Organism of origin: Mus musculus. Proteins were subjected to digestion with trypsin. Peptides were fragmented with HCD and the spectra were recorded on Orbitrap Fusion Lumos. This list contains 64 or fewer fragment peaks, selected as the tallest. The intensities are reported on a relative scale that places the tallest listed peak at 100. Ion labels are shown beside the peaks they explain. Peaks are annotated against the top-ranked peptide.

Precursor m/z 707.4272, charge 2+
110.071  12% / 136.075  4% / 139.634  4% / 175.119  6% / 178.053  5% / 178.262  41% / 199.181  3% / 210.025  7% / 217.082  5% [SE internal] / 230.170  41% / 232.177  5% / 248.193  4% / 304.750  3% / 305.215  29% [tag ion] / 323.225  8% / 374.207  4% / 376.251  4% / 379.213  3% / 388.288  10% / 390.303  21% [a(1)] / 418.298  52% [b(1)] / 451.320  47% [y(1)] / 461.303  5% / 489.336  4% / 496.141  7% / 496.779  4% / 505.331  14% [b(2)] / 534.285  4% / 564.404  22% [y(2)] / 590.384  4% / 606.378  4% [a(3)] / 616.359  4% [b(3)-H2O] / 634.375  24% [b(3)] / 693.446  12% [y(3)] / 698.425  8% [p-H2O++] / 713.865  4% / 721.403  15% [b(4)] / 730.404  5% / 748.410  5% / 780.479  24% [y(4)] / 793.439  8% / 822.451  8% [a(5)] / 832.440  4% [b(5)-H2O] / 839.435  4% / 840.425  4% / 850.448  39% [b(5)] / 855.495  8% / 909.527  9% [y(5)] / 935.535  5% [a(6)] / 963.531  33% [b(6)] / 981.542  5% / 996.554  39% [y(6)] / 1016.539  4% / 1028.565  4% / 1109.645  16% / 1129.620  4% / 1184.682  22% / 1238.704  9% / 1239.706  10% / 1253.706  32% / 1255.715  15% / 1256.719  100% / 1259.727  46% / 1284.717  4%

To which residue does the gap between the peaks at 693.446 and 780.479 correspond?
Between the peaks lies a gap of 87.033, matching serine (S), for which the residue mass is 87.032.

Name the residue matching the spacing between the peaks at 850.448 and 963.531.
Here the gap is 113.083, a match for leucine or isoleucine (L/I) with its residue mass of 113.084.

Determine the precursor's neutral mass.
The value is 1412.840 Da, the product of (m/z − 1.00728) and 2.

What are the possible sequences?
[+304.2071]-LSESELK[+304.2071] (secure, 99%)

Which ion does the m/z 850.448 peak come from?
Peak m/z 850.448 -> b(5): the first 5 residues (LSESE), charge 1+.

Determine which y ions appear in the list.
y1, y2, y3, y4, y5 and y6.

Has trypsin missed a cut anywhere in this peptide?
Zero missed sites.

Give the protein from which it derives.
Tropomodulin-3 (Tmod3, Q9JHJ0), residues 24 to 30.